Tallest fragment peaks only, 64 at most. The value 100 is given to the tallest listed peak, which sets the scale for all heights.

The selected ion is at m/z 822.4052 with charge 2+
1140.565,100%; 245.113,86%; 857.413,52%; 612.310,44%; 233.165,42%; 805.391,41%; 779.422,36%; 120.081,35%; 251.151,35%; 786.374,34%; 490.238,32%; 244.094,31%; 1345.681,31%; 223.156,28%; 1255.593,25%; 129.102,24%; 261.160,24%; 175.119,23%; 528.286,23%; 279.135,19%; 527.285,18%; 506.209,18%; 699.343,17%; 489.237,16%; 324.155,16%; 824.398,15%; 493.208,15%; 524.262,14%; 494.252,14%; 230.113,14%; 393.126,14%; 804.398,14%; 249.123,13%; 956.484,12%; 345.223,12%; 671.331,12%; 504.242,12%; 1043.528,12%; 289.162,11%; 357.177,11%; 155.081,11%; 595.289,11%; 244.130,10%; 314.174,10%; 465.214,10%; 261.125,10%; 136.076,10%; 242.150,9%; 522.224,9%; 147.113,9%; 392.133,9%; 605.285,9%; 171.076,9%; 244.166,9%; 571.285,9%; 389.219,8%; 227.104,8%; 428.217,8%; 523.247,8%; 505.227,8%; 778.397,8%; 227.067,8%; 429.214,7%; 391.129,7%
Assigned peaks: y1 +R 175.119, y2 +N 289.162, y5 +PPE 612.310, y6 +S 699.343, y7 +S 786.374, y8 +A 857.413, y8++ 429.214, y9 +V 956.484, y11 +PS 1140.565, y12 +D 1255.593, b2 +FL 261.160, b3 +Q 389.219, b4 +D 504.242, y5-NH3 595.289, a2 233.165, PPE internal 324.155, LQD internal 357.177, immonium F 120.081
Suggested sequence: FLQDPSVASSPPENR
Confidence in the match: 99%
PTMs: none
Formula: C71H110N20O25
Error: +0.5 ppm
Bond coverage: 10 of 14
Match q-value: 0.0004
Order not shown by the fragments: F1-L2, P5-S6, P11-E13

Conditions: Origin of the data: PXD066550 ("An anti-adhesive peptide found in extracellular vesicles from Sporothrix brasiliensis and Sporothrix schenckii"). Sample species: Sporothrix sp. EVs lyophilized, bead-lysed in 8 M urea, reduced (DTT), alkylated (iodoacetamide), trypsin-digested, stage-tip desalted; nanoLC C18 90-min gradient on Orbitrap Exploris 480, DDA with HCD. Digestion protease: trypsin. Acquired on Orbitrap Exploris 480 with HCD.